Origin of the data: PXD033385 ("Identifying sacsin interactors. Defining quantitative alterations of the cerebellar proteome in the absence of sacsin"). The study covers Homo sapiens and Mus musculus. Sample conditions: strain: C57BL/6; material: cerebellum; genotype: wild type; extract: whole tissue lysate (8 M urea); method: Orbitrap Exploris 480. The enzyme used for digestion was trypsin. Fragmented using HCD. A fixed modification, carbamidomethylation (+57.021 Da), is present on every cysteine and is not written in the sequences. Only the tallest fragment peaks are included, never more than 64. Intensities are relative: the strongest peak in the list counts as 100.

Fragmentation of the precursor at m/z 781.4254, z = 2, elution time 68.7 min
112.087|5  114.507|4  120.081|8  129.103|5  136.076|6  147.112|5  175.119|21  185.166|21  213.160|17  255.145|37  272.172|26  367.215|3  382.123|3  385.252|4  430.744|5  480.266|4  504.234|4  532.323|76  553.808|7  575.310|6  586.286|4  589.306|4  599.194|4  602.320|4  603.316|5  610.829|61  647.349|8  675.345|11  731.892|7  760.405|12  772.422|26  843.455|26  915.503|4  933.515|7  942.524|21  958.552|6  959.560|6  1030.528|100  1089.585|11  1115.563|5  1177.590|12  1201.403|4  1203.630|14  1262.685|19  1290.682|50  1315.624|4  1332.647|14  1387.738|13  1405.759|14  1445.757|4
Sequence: VLENFVGRDFLPR, probability 99%
Modified residues: none
Formula: C72H112N20O19
Error: -3.2 ppm
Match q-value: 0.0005
Observed mass: 1560.836 Da
Residues whose order the peaks leave open: G7-R8
Assignments:
112.087|5(immonium R-NH3)  114.507|4(none)  120.081|8(immonium F)  129.103|5(none)  136.076|6(none)  147.112|5(none)  175.119|21(y1+)  185.166|21(a2+)  213.160|17(b2+)  255.145|37(y2-NH3+)  272.172|26(y2+)  367.215|3(none)  382.123|3(none)  385.252|4(y3+)  430.744|5(y7++)  480.266|4(y8++)  504.234|4(none)  532.323|76(y4+)  553.808|7(y9++)  575.310|6(none)  586.286|4(b5-NH3+)  589.306|4(b10++)  599.194|4(none)  602.320|4(y10-NH3++)  603.316|5(b5+)  610.829|61(y10++)  647.349|8(y5+)  675.345|11(y11++)  731.892|7(y12++)  760.405|12(none)  772.422|26(parent-H2O++)  843.455|26(y7-NH3+)  915.503|4(b8+)  933.515|7(none)  942.524|21(y8-NH3+)  958.552|6(none)  959.560|6(none)  1030.528|100(b9+)  1089.585|11(y9-NH3+)  1115.563|5(none)  1177.590|12(b10+)  1201.403|4(none)  1203.630|14(y10-NH3+)  1262.685|19(a11+)  1290.682|50(b11+)  1315.624|4(none)  1332.647|14(y11-NH3+)  1387.738|13(b12+)  1405.759|14(none)  1445.757|4(y12-NH3+)